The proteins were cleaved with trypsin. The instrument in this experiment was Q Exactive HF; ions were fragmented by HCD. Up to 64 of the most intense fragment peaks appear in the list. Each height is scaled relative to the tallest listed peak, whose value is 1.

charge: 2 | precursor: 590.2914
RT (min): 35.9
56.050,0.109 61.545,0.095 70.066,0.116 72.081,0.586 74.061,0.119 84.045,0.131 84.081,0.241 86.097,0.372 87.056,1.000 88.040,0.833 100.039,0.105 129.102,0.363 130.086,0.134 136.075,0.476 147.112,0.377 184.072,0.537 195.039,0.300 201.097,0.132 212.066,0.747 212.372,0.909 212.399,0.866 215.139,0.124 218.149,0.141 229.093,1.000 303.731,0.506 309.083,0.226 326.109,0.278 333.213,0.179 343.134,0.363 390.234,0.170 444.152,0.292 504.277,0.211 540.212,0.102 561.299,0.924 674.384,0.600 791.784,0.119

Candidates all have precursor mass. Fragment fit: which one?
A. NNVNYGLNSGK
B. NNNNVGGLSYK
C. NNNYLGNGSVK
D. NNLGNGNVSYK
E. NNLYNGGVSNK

Choice C (NNNYLGNGSVK). b and y ions matched: 2 for A, 3 for B, 8 for C, 2 for D and 4 for E.

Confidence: high, 99%
Interpreted peaks: [(147.112, "y1"), (333.213, "y3"), (390.234, "y4"), (504.277, "y5"), (561.299, "y6"), (674.384, "y7"), (229.093, "b2"), (343.134, "b3"), (129.102, "y1-H2O"), (130.086, "y1-NH3"), (212.066, "b2-NH3"), (326.109, "b3-NH3"), (87.056, "a1"), (201.097, "a2"), (72.081, "imm V"), (84.081, "imm K-NH3"), (86.097, "imm L/I"), (136.075, "imm Y")]